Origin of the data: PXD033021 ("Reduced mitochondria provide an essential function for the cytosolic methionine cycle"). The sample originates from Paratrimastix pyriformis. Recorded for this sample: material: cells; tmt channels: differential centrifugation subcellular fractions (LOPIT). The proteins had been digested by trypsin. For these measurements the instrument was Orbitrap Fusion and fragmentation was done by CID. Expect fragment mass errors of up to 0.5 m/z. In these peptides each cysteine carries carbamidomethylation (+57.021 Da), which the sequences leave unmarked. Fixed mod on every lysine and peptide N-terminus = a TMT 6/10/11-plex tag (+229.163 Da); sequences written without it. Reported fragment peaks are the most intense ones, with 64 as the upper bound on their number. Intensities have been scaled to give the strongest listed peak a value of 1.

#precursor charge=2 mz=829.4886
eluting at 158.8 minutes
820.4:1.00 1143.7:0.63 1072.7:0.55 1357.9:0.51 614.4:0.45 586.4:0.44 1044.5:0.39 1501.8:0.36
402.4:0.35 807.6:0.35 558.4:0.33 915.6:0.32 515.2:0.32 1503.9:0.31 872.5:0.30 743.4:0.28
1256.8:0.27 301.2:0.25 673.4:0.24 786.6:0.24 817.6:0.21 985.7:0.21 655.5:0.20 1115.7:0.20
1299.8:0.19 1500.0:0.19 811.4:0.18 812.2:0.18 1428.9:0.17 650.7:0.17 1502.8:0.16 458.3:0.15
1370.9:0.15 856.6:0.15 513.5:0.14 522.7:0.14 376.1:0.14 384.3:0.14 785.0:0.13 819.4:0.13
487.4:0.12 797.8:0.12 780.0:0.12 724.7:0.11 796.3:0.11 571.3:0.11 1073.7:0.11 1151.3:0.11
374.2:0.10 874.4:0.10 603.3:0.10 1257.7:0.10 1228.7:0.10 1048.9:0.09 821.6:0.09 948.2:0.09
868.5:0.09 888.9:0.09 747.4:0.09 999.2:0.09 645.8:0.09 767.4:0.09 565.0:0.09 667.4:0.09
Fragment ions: 614.4 y6, 743.4 y7, 872.5 y8, 985.7 y9, 1072.7 y10, 1143.7 y11, 1256.8 y12, 1357.9 y13, 301.2 b1, 402.4 b2, 515.2 b3, 586.4 b4, 673.4 b5, 786.6 b6, 915.6 b7, 1044.5 b8, 1115.7 b9, 1228.7 b10, 1299.8 b11, 1370.9 b12, 384.3 b2-H2O, 655.5 b5-H2O, 487.4 a3, 820.4 p-H2O^2, 1073.7 y10 13C, 1257.7 y12 13C
Interpretation: ATIASLEEALAALR (99%)
Modifications: only the fixed ones; Chemical formula: C70[13C]4H129N18[15N]O23; Calculated mass: 1656.9613 Da; Precursor error: +0.8 ppm; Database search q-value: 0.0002; Source protein: Signal recognition particle-docking protein FtsY (PAPYR_7225, A0ABQ8UGN3); Position in protein: 444-457; Species: Paratrimastix pyriformis